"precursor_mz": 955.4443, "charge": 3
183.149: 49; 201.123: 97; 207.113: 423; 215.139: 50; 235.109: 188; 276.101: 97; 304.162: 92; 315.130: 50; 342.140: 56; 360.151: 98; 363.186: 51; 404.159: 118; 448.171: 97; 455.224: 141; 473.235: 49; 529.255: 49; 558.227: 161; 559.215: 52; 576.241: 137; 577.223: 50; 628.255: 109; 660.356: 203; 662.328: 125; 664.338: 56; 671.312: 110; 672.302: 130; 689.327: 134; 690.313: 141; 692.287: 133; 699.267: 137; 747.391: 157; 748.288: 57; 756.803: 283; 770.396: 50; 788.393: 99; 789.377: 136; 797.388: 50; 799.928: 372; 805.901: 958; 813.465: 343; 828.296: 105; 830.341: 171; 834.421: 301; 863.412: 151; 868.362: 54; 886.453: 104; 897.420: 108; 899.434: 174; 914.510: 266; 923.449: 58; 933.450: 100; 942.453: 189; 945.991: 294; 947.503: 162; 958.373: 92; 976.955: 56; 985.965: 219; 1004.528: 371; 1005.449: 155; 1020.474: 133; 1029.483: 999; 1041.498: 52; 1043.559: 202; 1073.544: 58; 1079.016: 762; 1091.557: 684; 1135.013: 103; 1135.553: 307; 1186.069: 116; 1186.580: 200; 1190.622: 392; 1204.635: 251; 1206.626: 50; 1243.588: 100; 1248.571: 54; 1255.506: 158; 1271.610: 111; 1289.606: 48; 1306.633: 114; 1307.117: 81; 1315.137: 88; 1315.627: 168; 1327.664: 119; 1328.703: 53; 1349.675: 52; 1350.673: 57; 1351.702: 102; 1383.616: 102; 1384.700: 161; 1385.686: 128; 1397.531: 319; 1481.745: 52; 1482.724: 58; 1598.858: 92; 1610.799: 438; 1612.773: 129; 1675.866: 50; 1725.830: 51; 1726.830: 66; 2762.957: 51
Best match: SFSGNTLVSSSADPEGHFETPIWIER as its M+1 isotope (prob. 0.90)
Explained intensity: 51%; Bonds covered: 17 of 25; Protein's organism: Homo sapiens; Neutral mass: 2863.311 Da (M+1 peak); Stretches of unproven order: S1-F2, G4-N5, S11-A12, P14-E15, P21-I24, E25-R26
Labelled peaks:
mz,ion
304.162,y2+
813.465,y6+
914.510,y7+
1043.559,y8+
1190.622,y9+
1327.664,y10+
664.338,y10++
1384.700,y11+
1610.799,y13+
805.901,y13++
1725.830,y14+
863.412,y14++
942.453,y16++
985.965,y17++
1029.483,y18++
1079.016,y19++
1135.553,y20++
1186.069,y21++
1271.610,y23++
1315.137,y24++
235.109,b2+
797.388,y13-NH3++
933.450,y16-H2O++
976.955,y17-H2O++
1020.474,y18-H2O++
1306.633,y24-NH3++
576.241,b6-H2O+
577.223,b6-NH3+
689.327,b7-H2O+
690.313,b7-NH3+
788.393,b8-H2O+
789.377,b8-NH3+
207.113,a2+
215.139,int TL
360.151,int SGNT
1186.580,y21++ isotope
1315.627,y24++ isotope
1726.830,y14+ isotope

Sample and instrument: Biological source: Homo sapiens. Sample conditions: run type: fraction series; material: cell lysate tryptic digest; method: 2D SCX-RP UHPLC-MS/MS, long gradients; fraction: SCX 50 mM salt step. Acquired with HCD fragmentation.